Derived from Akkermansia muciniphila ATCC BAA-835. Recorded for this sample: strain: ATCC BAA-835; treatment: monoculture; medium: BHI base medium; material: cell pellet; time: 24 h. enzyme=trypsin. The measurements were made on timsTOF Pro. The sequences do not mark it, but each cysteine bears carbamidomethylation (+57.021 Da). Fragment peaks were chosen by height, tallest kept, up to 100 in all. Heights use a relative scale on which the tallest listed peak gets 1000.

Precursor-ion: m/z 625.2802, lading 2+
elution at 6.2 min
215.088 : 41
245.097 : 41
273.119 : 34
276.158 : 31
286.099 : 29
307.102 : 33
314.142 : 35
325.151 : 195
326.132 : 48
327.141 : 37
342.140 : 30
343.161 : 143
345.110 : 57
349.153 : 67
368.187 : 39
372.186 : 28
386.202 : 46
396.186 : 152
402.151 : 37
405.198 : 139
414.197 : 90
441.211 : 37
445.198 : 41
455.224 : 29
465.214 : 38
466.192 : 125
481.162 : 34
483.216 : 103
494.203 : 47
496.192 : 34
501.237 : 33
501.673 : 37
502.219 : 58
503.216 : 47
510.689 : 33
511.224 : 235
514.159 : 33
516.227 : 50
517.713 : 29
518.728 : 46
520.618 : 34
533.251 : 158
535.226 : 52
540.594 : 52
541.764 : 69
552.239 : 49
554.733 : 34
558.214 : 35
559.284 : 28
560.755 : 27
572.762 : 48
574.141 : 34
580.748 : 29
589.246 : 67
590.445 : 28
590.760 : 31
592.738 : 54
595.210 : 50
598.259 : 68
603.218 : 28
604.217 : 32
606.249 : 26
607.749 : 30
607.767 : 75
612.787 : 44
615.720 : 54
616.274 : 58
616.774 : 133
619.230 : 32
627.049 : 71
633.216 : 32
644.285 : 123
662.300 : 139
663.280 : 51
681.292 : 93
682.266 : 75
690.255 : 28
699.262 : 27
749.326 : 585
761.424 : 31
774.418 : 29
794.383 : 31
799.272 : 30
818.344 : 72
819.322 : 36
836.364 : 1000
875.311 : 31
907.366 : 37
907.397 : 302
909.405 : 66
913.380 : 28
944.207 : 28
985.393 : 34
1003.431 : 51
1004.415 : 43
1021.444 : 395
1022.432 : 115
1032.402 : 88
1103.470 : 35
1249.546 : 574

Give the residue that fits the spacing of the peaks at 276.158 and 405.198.
The two peaks differ by 129.040; this matches glutamate (E), residue mass 129.043.

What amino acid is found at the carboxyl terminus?
It is lysine (K).

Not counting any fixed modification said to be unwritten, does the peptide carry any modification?
No modification to report.

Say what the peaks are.
276.158 → y2 +EK
405.198 → y3 +E
533.251 → y4 +Q
662.300 → y5 +E
749.326 → y6 +S
836.364 → y7 +S
907.397 → y8 +A
1021.444 → y9 +N
511.224 → y9 2+
560.755 → y10 2+ +V
343.161 → b3 +EVN
414.197 → b4 +A
501.237 → b5 +S
516.227 → y4-NH3
644.285 → y5-H2O
818.344 → y7-H2O
445.198 → y8-H2O 2+
1003.431 → y9-H2O
1004.415 → y9-NH3
502.219 → y9-H2O 2+
552.239 → y10-NH3 2+
325.151 → b3-H2O
326.132 → b3-NH3
396.186 → b4-H2O
483.216 → b5-H2O
386.202 → a4
616.274 → parent-H2O 2+
616.774 → parent-NH3 2+
1249.546 → parent
273.119 → int(NAS)
372.186 → int(VNAS)

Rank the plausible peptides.
EVNASSEQEEK
Chance of being right: 99%

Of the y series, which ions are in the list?
y2, y3, y4, y5, y6, y7, y8, y9 and y10.